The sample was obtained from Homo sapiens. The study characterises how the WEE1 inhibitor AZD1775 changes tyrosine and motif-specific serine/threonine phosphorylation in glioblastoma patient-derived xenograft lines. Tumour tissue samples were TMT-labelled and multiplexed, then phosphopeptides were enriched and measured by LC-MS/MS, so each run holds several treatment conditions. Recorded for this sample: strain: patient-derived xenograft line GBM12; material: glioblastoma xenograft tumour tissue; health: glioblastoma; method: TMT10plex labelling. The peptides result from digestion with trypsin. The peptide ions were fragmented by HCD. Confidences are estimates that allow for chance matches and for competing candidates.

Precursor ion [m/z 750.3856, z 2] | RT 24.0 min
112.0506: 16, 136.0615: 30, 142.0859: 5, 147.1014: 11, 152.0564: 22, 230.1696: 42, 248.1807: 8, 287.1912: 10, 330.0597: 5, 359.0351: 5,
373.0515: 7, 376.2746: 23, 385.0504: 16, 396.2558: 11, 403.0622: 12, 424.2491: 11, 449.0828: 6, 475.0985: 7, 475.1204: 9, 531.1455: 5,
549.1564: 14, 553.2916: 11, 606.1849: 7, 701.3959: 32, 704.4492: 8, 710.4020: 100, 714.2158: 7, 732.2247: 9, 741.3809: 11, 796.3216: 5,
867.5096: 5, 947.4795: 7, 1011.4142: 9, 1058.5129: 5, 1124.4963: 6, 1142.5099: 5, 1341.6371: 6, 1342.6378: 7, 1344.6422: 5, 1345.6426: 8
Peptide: (+229.16)-GHEY(+79.97)TNIK(+229.16)
Conf.: very strong
Modified residues: a TMT 6/10/11-plex tag on the N-terminus, phosphorylation on Y4 and a TMT 6/10/11-plex tag on K8 | Elemental formula: C58[13C]8H105N14[15N]2O21P | Bond coverage: 6 of 7 | Protein's organism: Homo sapiens | Observed mass: 1498.757 Da
Peaks accounted for: 376.2746 y1; 704.4492 y4; 947.4795 y5; 287.1912 b1; 424.2491 b2; 553.2916 b3; 796.3216 b4; 1011.4142 b6; 1124.4963 b7; 1058.5129 y6-H2O; 396.2558 a2; 701.3959 precursor-H3PO4²⁺; 741.3809 precursor-H2O²⁺; 230.1696 tag ion